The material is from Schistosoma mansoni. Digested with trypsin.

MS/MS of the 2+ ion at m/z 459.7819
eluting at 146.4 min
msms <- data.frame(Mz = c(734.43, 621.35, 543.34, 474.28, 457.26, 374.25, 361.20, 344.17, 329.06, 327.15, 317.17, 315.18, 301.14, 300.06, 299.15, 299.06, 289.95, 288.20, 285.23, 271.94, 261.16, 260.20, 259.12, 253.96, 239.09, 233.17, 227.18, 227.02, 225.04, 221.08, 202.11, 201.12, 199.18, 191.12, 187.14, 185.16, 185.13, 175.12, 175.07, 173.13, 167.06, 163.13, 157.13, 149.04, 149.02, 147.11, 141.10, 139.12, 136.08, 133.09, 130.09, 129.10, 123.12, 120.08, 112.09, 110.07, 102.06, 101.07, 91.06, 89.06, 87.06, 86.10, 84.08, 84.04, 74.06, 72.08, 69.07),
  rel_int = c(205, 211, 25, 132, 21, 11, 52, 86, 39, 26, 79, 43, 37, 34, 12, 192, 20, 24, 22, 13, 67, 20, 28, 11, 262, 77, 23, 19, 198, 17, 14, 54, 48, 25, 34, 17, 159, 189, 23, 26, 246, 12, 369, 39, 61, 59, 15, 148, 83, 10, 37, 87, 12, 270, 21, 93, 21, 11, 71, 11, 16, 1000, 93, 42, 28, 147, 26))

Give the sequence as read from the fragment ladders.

Precursor: m/z 459.7819; charge: 2+; neutral mass: 917.549 Da.

y-ion series, C-terminus onward, starting at 19.018 (water plus a proton):
y1 175.12: +156.10 = R
y2 361.20: +186.08 = W
y3 474.28: +113.08 = L/I
y4 621.35: +147.07 = F
y5 734.43: +113.08 = L/I
Last y -> MH+ (whole peptide): 184.13 = maybe A + L/I; order not shown

From these steps alone: {184.13}LFLWR. L = Leu or Ile.

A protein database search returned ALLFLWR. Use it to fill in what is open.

AL accounts for the 184.13 gap (calc. 184.121).
The peptide's calculated mass is 917.549 Da.

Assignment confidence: firm, 99%
Marked peaks:
imm. L/I 86.10
imm. R-NH3 112.09
imm. F 120.08
a2 157.13
y1 175.12
b2 185.13
internal-LL-CO 199.18
internal-LL 227.18
internal-LF-CO 233.17
internal-LF 261.16
y2-NH3 344.17
y2 361.20
internal-LLF 374.25
y3-NH3 457.26
y3 474.28
y4 621.35
y5 734.43